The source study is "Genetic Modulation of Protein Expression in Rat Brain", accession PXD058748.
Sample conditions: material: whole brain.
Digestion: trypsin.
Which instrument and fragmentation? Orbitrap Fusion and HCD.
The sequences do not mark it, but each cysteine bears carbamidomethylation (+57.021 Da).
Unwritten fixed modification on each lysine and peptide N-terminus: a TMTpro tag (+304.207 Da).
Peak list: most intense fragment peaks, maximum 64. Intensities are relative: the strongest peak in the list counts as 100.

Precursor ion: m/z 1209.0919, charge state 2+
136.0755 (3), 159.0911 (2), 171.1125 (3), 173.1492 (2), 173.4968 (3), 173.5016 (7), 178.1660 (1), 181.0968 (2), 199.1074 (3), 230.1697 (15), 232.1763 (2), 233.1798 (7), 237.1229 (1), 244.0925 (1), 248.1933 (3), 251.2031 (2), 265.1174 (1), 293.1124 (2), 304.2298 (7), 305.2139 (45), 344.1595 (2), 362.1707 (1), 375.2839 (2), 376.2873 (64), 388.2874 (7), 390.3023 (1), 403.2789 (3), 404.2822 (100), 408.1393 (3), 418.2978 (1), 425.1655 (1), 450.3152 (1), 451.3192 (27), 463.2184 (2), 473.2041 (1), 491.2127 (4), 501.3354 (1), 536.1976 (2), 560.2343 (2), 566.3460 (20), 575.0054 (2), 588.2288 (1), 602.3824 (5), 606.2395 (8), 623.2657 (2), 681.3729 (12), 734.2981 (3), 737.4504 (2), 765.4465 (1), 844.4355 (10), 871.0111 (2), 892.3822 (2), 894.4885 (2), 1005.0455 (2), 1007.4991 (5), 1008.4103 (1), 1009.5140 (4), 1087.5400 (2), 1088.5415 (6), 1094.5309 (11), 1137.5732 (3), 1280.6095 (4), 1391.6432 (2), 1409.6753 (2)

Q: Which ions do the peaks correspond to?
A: 451.3192 -> y1 +K | 566.3460 -> y2 +D | 681.3729 -> y3 +D | 844.4355 -> y4 +Y | 1007.4991 -> y5 +Y | 1094.5309 -> y6 +S | 1280.6095 -> y7 +W | 404.2822 -> b1 +V | 501.3354 -> b2 +P | 602.3824 -> b3 +T | 765.4465 -> b4 +Y | 894.4885 -> b5 +E | 1009.5140 -> b6 +D | 1137.5732 -> b7 +Q | 1391.6432 -> y8-NH3 | 376.2873 -> a1 | 737.4504 -> a4 | 171.1125 -> internal PT-CO | 181.0968 -> internal PT-H2O | 199.1074 -> internal PT | 237.1229 -> internal TY-CO | 244.0925 -> internal DQ | 265.1174 -> internal TY | 293.1124 -> internal YE | 344.1595 -> internal PTY-H2O | 362.1707 -> internal PTY | 408.1393 -> internal YED | 491.2127 -> internal PTYE | 536.1976 -> internal YEDQ | 606.2395 -> internal PTYED | 734.2981 -> internal PTYEDQ | 136.0755 -> imm(Y) | 159.0911 -> imm(W) | 305.2139 -> whole tag

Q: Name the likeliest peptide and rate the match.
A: VPTYEDQWSYYDDK (confident)

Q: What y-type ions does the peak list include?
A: y1, y2, y3, y4, y5, y6 and y7.

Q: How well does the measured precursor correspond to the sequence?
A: The deviation from the calculated m/z of 1209.0933 is -1.1 ppm.

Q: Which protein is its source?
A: Tight junction protein ZO-1 (Tjp1, A0A0G2K2P5), residues 1084 to 1097.